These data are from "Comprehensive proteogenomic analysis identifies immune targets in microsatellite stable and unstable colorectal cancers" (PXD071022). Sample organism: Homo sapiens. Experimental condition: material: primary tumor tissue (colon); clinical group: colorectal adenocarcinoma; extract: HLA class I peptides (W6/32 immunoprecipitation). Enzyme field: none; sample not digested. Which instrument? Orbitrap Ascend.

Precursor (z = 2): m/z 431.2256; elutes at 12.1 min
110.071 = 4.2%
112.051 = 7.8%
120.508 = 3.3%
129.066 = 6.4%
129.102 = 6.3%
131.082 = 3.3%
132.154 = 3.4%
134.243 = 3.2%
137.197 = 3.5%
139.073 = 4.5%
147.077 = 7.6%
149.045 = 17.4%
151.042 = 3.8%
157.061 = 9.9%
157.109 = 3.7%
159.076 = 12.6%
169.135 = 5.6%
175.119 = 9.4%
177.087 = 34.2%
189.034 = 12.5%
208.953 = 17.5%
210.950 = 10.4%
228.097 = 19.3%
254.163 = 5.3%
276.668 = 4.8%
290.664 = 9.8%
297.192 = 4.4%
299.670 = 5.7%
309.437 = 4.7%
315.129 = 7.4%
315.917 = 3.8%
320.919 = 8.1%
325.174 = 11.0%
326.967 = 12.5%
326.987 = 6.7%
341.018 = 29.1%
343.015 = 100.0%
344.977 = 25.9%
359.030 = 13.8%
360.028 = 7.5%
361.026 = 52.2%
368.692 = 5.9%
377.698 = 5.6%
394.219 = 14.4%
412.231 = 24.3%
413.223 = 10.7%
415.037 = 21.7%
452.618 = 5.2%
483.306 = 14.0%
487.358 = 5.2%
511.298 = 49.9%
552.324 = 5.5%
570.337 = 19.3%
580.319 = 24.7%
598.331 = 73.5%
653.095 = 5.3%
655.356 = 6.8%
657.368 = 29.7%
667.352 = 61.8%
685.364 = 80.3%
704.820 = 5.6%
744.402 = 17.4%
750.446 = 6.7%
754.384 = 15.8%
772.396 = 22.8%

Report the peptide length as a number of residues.
Residues: 9.

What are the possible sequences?
RPASVSSSA
Chance of being right: 99%

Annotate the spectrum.
y2-H2O at 159.076, y2 at 177.087, b2 at 254.163, b6-H2O++ at 290.664, b6++ at 299.670, b8-H2O++ at 377.698, b4-H2O at 394.219, b4 at 412.231, a5 at 483.306, b5 at 511.298, a6 at 570.337, b6-H2O at 580.319, b6 at 598.331, a7 at 657.368, b7-H2O at 667.352, b7 at 685.364, a8 at 744.402, b8-H2O at 754.384, b8 at 772.396

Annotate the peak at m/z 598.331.
The m/z 598.331 peak is b6, meaning the first 6 residues (RPASVS), charge 1+.

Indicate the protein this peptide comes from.
Interferon regulatory factor 2-binding protein 2 (IRF2BP2, Q7Z5L9), residues 237 to 245.

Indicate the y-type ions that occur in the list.
y2.

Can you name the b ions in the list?
b2, b4, b5, b6, b7 and b8.